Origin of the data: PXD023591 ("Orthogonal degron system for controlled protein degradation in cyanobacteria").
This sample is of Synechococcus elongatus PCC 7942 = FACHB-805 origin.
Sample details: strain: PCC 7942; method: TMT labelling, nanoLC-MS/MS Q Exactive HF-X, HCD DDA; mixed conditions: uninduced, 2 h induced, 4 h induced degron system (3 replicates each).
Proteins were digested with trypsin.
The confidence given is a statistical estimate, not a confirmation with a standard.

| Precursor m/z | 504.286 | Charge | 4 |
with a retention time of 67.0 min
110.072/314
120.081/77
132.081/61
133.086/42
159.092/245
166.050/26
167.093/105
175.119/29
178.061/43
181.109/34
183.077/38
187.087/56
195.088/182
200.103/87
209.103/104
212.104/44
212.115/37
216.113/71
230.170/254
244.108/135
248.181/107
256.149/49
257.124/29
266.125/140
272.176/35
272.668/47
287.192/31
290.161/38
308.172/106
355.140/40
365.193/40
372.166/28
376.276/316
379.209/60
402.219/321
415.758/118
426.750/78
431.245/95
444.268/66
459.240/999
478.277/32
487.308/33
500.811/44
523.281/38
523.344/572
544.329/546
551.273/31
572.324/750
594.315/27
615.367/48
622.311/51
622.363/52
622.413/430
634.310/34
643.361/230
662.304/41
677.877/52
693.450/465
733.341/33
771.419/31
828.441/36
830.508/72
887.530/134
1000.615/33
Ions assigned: 376.276 -> y1 +K(tmt) | 523.344 -> y2 +F | 622.413 -> y3 +V | 693.450 -> y4 +A | 830.508 -> y5 +H | 415.758 -> y5 2+ | 887.530 -> y6 +G | 444.268 -> y6 2+ | 1000.615 -> y7 +L | 500.811 -> y7 2+ | 622.363 -> y9 2+ +GW | 287.192 -> b1 +(tmt)-G | 402.219 -> b2 +D | 459.240 -> b3 +G | 572.324 -> b4 +I | 643.361 -> b5 +A | 771.419 -> b6 +Q | 828.441 -> b7 +G | 677.877 -> y10-NH3 2+ | 431.245 -> a3 | 544.329 -> a4 | 615.367 -> a5 | 167.093 -> int GH-CO | 181.109 -> int HA-CO | 195.088 -> int GH | 200.103 -> int AQ | 209.103 -> int HA | 216.113 -> int GW-CO | 244.108 -> int GW | 257.124 -> int AQG | 266.125 -> int GHA | 308.172 -> int LGH | 365.193 -> int GHAV | 372.166 -> int QGW | 379.209 -> int LGHA | 110.072 -> imm(H) | 120.081 -> imm(F) | 159.092 -> imm(W) | 230.170 -> tag ion
Peptide candidates:
1. (tmt)-GDGIAQGWLGHAVFK(tmt) - high
PTMs: a TMT 6/10/11-plex tag on the N-terminus and a TMT 6/10/11-plex tag on K15
Formula: C88[13C]8H146N22[15N]2O23
Calculated mass: 2013.1202 Da
Share of listed intensity explained: 87%
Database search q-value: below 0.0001
Protein: Photosystem II CP47 reaction center protein (psbB, P31094)
Position in protein: 333-347
Observed mass: 2013.115 Da